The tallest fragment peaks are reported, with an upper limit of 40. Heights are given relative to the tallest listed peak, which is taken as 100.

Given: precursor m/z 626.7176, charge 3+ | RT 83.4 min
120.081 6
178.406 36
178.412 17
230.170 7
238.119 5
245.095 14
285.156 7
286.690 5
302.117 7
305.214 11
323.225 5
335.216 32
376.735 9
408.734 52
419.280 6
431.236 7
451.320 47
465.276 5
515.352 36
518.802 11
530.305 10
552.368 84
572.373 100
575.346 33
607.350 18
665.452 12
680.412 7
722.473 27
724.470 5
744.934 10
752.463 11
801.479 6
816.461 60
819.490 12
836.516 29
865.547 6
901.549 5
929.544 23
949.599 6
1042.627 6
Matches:
#1 [TMTpro]-PLGPM[Oxidation]LLNGLTK[TMTpro] | confident, 99%
Error: +0.2 ppm; Protein match: Proteasome adapter and scaffold protein ECM29 (ECPAS, Q5VYK3); Position in protein: 393-404; Taxon: Homo sapiens; Neutral mass: 1877.131 Da
Matched peaks:
572.37: b3
552.37: y2
816.46: b5
451.32: y1
515.35: b2
836.52: y5
722.47: y4
929.54: b6
245.10: internal-PM[Oxidation]
665.45: y3
819.49: y5-NH3
752.46: b5-CH4SO
305.21: tag ion
285.16: internal-LNG
302.12: internal-GPM[Oxidation]
865.55: b6-CH4SO
949.60: y6
1042.63: b7
901.55: a6

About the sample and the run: Organism: Homo sapiens. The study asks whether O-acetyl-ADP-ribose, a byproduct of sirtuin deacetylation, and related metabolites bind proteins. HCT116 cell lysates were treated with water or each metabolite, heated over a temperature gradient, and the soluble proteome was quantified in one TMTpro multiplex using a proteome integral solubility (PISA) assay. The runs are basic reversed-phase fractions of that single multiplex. The sample: strain: HCT116; material: cell lysate; extract: soluble fraction after 48-58 °C heat gradient; multiplexed treatments: water control, O-acetyl-ADP-ribose, ADP-ribose, nicotinamide, NAD, AMP (1 mM each). Proteins were proteolysed with trypsin. Spectra from Orbitrap Fusion Lumos, fragmentation method HCD.